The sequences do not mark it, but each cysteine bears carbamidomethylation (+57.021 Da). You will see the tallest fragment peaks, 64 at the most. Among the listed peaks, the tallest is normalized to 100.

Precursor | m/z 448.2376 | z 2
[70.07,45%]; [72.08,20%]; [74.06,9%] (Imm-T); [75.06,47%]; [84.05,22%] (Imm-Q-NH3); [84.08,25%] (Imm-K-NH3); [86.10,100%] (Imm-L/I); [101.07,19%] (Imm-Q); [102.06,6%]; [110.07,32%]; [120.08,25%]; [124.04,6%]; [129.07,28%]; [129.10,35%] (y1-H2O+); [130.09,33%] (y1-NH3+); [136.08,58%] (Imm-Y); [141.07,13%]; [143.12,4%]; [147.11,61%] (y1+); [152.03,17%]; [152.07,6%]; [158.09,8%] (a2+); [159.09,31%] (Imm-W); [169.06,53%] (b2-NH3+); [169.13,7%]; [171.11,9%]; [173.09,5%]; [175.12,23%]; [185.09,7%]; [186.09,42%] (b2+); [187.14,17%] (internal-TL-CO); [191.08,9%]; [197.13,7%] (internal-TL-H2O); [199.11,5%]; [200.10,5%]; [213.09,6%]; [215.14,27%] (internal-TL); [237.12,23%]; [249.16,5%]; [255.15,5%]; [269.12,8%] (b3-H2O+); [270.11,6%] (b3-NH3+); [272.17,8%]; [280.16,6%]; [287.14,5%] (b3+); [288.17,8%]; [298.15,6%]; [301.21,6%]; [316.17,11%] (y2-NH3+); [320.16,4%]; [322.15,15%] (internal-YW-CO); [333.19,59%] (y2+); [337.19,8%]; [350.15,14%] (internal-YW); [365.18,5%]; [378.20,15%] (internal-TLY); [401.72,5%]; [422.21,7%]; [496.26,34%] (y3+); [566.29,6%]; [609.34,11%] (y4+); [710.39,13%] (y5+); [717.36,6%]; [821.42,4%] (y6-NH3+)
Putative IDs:
1. GQTLYWK	almost certain
Mods: none; Chemical formula: C43H62N10O11; Theoretical neutral mass: 894.4600 Da; Share of listed intensity explained: 63%; Cleavages seen: 5 of 6; Source protein: Basement membrane proteoglycan (unc-52, Q06561); Position in protein: 786-792; Residues the ladder does not order: G1-Q2

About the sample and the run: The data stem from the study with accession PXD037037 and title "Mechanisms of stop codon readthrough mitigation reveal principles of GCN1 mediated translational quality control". Species listed for the study: Caenorhabditis elegans and Homo sapiens. The protein sample was treated with trypsin for digestion. Instrument and fragmentation method: Q Exactive HF, HCD.